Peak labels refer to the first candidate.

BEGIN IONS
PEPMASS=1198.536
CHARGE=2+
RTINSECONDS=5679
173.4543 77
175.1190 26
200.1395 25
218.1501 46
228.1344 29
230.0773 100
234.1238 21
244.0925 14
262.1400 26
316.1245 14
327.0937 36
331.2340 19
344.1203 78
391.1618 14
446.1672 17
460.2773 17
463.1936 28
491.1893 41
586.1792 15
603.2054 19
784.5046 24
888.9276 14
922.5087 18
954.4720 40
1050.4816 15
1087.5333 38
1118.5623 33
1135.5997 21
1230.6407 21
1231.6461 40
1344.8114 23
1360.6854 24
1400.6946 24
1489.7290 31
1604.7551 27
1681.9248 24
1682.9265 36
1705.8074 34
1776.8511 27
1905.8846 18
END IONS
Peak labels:
200.14: y2-H2O
218.15: y2
228.13: int. LN
230.08: b2
316.12: a3
327.09: b3-NH3
331.23: y3
344.12: b3
391.16: int. NFE
460.28: y4
463.19: a4
491.19: b4
603.21: b5-NH3
888.93: y15^2
1118.56: y9
1231.65: y10
1360.69: y11
1489.73: y12
1604.76: y13
1705.81: y14
1776.85: y15
1905.88: y16
Rank 1: DNNFEATDEELNQRMEEIAK, very strong, 99%
Theoretical neutral mass: 2395.0598 Da
Intensity explained: 60%
Bond coverage: 13 of 19
Source protein: Trigger factor (tig, Q8R5Z2)
Location: 366-385
Organism: Fusobacterium nucleatum

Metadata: Source organism: Fusobacterium nucleatum subsp. nucleatum ATCC 23726. Conditions of this sample: strain: ATCC 23726; material: cells; genome: NZ_CP028109.1. Cleaved with trypsin. MS2 spectra: HCD, acquired on Orbitrap Fusion.